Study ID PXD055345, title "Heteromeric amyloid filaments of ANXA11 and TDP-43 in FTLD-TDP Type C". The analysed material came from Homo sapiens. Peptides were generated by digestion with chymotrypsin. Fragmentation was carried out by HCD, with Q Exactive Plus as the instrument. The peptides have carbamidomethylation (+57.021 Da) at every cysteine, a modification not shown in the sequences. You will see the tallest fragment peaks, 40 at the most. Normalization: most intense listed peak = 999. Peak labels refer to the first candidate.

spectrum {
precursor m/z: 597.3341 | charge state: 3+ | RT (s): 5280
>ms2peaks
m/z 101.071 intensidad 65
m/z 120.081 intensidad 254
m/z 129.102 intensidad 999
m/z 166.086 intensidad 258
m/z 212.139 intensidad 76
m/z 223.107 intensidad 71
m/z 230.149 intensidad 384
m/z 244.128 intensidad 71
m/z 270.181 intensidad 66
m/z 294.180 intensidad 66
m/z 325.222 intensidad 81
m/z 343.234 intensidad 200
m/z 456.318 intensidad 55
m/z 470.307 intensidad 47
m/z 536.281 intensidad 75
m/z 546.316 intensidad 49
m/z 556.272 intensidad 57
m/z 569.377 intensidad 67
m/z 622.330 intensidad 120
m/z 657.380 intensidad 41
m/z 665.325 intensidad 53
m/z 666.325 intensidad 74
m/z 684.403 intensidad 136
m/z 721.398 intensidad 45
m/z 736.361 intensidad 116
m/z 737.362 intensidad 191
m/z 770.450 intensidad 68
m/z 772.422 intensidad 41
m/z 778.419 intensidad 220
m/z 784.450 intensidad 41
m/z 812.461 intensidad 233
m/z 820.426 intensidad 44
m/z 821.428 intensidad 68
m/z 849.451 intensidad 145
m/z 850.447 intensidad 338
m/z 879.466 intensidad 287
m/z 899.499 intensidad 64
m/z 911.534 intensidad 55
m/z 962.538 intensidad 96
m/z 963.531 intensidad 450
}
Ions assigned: immonium Q at 101.07, immonium F at 120.08, y1 at 166.09, y2 at 223.11, int. GVS at 244.13, b4 at 470.31, b5 at 569.38, y6 at 622.33, b6 at 684.40, y7 at 721.40, y8 at 778.42, b15++ at 784.45, b7 at 812.46, y9 at 879.47, b8 at 911.53
Top hit: SRILVDQVTGVSRGVGF - 0.99
Molecular formula: C78H132N24O24
Share of listed intensity explained: 34%
Cleavages seen: 10 of 16
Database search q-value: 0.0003
Precursor neutral mass: 1788.980 Da